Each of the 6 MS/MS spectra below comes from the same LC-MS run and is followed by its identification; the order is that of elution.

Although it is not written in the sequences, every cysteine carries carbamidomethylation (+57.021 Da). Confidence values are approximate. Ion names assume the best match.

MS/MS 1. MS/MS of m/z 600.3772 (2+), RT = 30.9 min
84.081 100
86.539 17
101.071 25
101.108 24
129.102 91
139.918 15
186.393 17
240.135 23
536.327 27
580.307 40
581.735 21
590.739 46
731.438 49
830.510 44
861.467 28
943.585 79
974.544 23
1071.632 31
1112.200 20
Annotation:
731.438  y6
830.510  y7 +V
943.585  y8 +L
1071.632  y9 +Q
536.327  y9^2
129.102  y1-18
240.135  b2-17
101.108  a1
84.081  imm K-17
101.071  imm Q
Candidates, best first:
1) KQLVSVIERK | 90%
Error: +0.1 ppm | Explained intensity: 69% | Source protein: FeS assembly protein SufD (BATR1942_14265, A0ABM5M137) | Residues: 426-435 | Measured neutral mass: 1198.740 Da

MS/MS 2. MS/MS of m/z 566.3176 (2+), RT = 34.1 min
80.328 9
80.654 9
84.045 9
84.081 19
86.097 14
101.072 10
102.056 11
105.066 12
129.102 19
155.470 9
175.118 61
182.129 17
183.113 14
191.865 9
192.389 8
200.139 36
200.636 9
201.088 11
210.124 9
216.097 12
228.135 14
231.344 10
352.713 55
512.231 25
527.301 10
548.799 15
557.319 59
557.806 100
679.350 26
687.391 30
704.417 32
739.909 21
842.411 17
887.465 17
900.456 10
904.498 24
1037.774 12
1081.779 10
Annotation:
175.118  y1 +R
704.417  y5
352.713  y5^2
904.498  y7 +AE
228.135  b2 +QV
687.391  y5-17
887.465  y7-17
210.124  b2-18
101.072  a1
200.139  a2
557.806  parent-17^2
201.088  int AE
84.045  imm E-18
86.097  imm L/I
102.056  imm E
Candidates, best first:
1) QVAEPYIRR | 85%
Error: +0.9 ppm | Explained intensity: 55% | Source protein: Uridylate kinase (pyrH, A0ABM5LWD0) | Residues: 109-117 | Measured neutral mass: 1130.621 Da

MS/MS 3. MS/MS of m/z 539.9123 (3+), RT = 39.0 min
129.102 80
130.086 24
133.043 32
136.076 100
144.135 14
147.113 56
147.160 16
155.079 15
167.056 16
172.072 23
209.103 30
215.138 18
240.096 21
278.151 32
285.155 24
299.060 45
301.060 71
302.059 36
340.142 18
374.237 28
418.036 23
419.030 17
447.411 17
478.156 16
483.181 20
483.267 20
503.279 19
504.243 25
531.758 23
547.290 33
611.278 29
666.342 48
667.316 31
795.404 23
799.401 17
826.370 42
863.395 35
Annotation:
147.113  y1 +K
374.237  y4 +GGI
503.279  y5 +E
666.342  y6 +Y
826.370  y7 +C
129.102  y1-18
130.086  y1-17
240.096  b2-18
611.278  b5-18
133.043  imm C(cam)
136.076  imm Y
Candidates, best first:
1) EQKNEYCYEGGIK | 90%
Error: +0.6 ppm | Explained intensity: 42% | Source protein: DNA gyrase subunit B (gyrB, A0ABN3ZGD7) | Residues: 215-227 | Measured neutral mass: 1616.715 Da

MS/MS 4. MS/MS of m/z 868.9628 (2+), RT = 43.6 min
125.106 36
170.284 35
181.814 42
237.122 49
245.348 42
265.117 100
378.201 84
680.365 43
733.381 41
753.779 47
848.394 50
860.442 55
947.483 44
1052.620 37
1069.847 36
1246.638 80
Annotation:
733.381  y6
947.483  y8 +VD
1246.638  y11 +NGK
680.365  y12^2 +I
265.117  b2 +TY
378.201  b3 +L
237.122  a2
860.442  parent-17^2
Candidates, best first:
1) TYLINGKVDEATREK | 90%
Error: +0.3 ppm | Explained intensity: 60% | Source protein: Ribonuclease R (rnr, A0ABM5M0Y5) | Residues: 574-588 | Measured neutral mass: 1735.911 Da

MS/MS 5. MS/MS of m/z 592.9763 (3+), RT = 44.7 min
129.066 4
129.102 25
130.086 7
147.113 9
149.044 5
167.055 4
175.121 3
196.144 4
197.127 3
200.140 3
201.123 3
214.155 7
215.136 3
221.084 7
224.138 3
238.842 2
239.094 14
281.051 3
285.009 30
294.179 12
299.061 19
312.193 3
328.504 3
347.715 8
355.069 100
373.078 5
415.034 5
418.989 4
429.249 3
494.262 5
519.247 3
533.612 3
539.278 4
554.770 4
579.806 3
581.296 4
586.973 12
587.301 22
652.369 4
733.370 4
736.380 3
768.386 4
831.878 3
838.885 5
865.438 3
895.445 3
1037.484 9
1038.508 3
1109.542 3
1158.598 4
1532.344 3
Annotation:
147.113  y1 +K
294.179  y2 +F
494.262  y4 +AE
865.438  y7 +ENK
1037.484  y9 +GD
519.247  y9^2
554.770  y10^2 +A
768.386  y14^2
129.102  y1-18
130.086  y1-17
224.138  b2-18
539.278  b5-17
652.369  b6-17
895.445  b9-17
733.370  b14-18^2
214.155  a2
586.973  parent-18^3
587.301  parent-17^3
Candidates, best first:
1) QLAKDIAGDENKAEFK | 90%
Error: +1.0 ppm | Explained intensity: 34% | Source protein: Glutamine ABC transporter (Glutamine-binding lipoprotein) (BATR1942_11435, A0ABM5LZH1) | Residues: 81-96 | Measured neutral mass: 1775.907 Da

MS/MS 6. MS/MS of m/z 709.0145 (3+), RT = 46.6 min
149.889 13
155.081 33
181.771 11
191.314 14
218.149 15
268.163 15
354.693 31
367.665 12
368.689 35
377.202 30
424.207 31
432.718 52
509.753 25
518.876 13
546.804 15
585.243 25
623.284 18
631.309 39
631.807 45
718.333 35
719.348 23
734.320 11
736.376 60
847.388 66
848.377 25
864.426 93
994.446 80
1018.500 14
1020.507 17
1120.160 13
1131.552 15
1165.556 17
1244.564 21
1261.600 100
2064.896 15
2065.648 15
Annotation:
218.149  y2 +AK
718.333  y6
847.388  y7 +E
994.446  y8 +F
1261.600  y11 +PGL
631.309  y11^2
623.284  b6
736.376  b7 +I
368.689  b7^2
864.426  b8 +Q
432.718  b8^2
1018.500  b10 +PG
509.753  b10^2
1244.564  y11-17
719.348  b7-17
424.207  b8-17^2
155.081  int PG
268.163  int PGL
631.807  y11^2+i
Candidates, best first:
1) KGEHGNIQPGLFENEQEAK | 90%
Error: -0.9 ppm | Explained intensity: 73% | Source protein: Glycine--tRNA ligase beta subunit (glyS, A0ABM5LYU8) | Residues: 583-601 | Measured neutral mass: 2124.022 Da

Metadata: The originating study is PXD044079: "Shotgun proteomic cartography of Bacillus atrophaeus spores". Derived from Bacillus atrophaeus ATCC 9372. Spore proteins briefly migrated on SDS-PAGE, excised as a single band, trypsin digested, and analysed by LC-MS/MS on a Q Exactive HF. Recorded for this sample: strain: ATCC 9372; material: spores; extract: SDS-PAGE single band, trypsin digest. Digestion protease: trypsin. Data were collected on Q Exactive HF.